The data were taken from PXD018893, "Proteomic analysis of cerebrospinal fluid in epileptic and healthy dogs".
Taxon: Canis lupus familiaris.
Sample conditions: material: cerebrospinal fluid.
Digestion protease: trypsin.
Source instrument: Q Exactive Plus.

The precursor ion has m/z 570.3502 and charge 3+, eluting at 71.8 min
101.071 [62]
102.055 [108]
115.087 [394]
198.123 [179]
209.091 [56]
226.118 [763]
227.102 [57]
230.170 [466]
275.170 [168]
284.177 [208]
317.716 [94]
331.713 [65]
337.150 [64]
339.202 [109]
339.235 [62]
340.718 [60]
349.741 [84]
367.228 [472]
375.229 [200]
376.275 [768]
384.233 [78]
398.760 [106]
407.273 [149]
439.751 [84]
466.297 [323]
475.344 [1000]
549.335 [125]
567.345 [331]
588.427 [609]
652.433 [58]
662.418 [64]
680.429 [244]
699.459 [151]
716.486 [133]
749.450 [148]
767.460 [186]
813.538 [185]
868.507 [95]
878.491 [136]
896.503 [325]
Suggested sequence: (+229.16)-HVTLSEPQIVK(+229.16) [0.99]
Mods: a TMT 6/10/11-plex tag on the N-terminus and a TMT 6/10/11-plex tag on K11
Elemental formula: C72[13C]8H135N17[15N]2O21
Cleavages seen: 10 of 10
Taxon: Canis lupus
Order not fixed by the main ion series: none
Ions assigned: immonium Q (101.071) | immonium E (102.055) | PQ-28 internal (198.123) | EP-18 internal (209.091) | PQ internal (226.118) | EP internal (227.102) | intact tag (230.170) | b3-18^2 (275.170) | b3^2 (284.177) | b4-18^2 (331.713) | PQI internal (339.202) | a1 (339.235) | b4^2 (340.718) | b1 (367.228) | b5-18^2 (375.229) | y1 (376.275) | b5^2 (384.233) | y5-17^2 (398.760) | y5^2 (407.273) | b6-18^2 (439.751) | b2 (466.297) | y2 (475.344) | b3-18 (549.335) | b3 (567.345) | y3 (588.427) | a4 (652.433) | b4-18 (662.418) | b4 (680.429) | y4-17 (699.459) | y4 (716.486) | b5-18 (749.450) | b5 (767.460) | y5 (813.538) | a6 (868.507) | b6-18 (878.491) | b6 (896.503)